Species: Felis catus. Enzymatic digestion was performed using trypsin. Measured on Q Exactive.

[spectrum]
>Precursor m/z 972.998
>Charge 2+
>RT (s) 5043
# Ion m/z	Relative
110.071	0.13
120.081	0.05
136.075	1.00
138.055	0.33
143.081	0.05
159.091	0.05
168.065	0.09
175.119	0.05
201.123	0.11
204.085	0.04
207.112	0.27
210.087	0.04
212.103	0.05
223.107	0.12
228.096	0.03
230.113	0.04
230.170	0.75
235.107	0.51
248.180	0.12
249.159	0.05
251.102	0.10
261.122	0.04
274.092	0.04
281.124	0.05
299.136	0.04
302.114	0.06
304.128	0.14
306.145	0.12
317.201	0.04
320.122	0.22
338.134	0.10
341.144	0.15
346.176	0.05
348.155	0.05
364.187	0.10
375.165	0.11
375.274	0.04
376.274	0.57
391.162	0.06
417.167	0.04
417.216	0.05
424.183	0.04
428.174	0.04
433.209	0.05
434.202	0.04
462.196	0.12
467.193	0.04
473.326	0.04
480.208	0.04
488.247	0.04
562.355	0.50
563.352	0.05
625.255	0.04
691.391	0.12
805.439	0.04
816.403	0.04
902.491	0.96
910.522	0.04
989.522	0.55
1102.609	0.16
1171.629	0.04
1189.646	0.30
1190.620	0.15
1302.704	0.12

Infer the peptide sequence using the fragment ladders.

The neutral mass is 1943.981 Da for the 2+ precursor at m/z 972.998.

y series, read from the C-terminus, starting from water plus a proton (19.018):
y1 376.274: +357.256 = K(+229.16)
y2 562.355: +186.081 = W
y3 691.391: +129.036 = E
y4 805.439: +114.048 = N
y5 902.491: +97.052 = P
y6 989.522: +87.031 = S
y7 1102.609: +113.087 = L/I
y8 1189.646: +87.037 = S
From the final y ion to the full peptide (MH+): 755.34 = a stretch of undetermined residues

The b ladder begins at 1.007 (a proton) and is read from the N-terminus:
b2 235.107: +234.100 = a gap consistent with A + Y, or F + S, or H + P
b3 306.145: +71.038 = A
b5 480.208: +174.063 = a mass that would fit S + S

From b 480.208, y 1189.646 and the neutral mass: 276.14 = a gap consistent with L/I + Y

Together the steps give <234.100>A<174.063><276.14>SLSPNEWK[+229.1629], with each open stretch written as its mass. Mass does not tell L from I, so L stands for either.

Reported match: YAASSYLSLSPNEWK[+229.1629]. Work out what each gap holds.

The gap of 234.100 is YA, calculated 234.100.
The gap of 174.063 is SS, calculated 174.064.
The gap of 276.14 is YL, calculated 276.147.
Its calculated mass is 1943.983 Da, and the precursor gives 1943.981.

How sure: almost certain, 99%
Fragment matches:
136.075 → immonium Y
143.081 → internal-AA
159.091 → immonium W
201.123 → internal-LS
207.112 → a2+
212.103 → internal-PN
223.107 → internal-SY-CO
230.113 → internal-AAS
230.170 → tag ion
235.107 → b2+
251.102 → internal-SY
281.124 → internal-SPN-H2O
299.136 → internal-SPN
306.145 → b3+
320.122 → internal-SSY-H2O
338.134 → internal-SSY
341.144 → internal-PNE
346.176 → internal-SYL-H2O
364.187 → internal-SYL
375.165 → b4-H2O+
376.274 → y1+
428.174 → internal-SPNE
462.196 → b5-H2O+
480.208 → b5+
562.355 → y2+
625.255 → b6-H2O+
691.391 → y3+
805.439 → y4+
902.491 → y5+
989.522 → y6+
1102.609 → y7+
1171.629 → y8-H2O+
1189.646 → y8+